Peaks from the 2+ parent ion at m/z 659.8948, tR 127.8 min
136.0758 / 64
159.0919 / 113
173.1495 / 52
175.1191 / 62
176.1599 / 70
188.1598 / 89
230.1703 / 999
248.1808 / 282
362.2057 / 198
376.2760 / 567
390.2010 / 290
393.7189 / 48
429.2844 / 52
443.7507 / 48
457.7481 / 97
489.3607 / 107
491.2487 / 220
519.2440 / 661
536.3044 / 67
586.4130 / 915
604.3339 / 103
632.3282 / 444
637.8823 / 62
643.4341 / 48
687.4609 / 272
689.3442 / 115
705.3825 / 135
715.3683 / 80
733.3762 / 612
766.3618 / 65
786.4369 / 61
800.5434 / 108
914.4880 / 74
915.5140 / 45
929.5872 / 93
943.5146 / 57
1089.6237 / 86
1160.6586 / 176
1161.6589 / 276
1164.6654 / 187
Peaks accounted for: 376.2760: y1, 489.3607: y2, 586.4130: y3, 687.4609: y4, 800.5434: y5, 929.5872: y6, 390.2010: b1, 519.2440: b2, 632.3282: b3, 733.3762: b4, 943.5146: b6, 715.3683: b4-H2O, 362.2057: a1, 491.2487: a2, 604.3339: a3, 705.3825: a4, 915.5140: a6, 230.1703: cleaved tag
Call: (+229.16)-C(+57.02)ELTPLK(+229.16)
Conf.: 99%
Molecular formula: C53[13C]8H105N11[15N]2O16S | Theoretical neutral mass: 1317.7732 Da | Matched intensity: 73% | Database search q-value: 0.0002 | Protein match: WD repeat-containing protein 26 (WDR26, Q9H7D7) | Stretches of unproven order: none

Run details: Organism: Homo sapiens. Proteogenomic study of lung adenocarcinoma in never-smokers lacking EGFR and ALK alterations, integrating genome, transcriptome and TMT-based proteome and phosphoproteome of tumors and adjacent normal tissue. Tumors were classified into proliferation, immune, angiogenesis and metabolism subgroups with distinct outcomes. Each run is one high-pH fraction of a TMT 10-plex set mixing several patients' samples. The sample: material: lung tissue; clinical group: never-smoker lung adenocarcinoma without EGFR or ALK alteration; extract: tryptic peptides, high-pH reversed-phase fraction, global proteome; fraction: 1. Digest: trypsin. The spectra come from Q Exactive, and fragmentation was by HCD.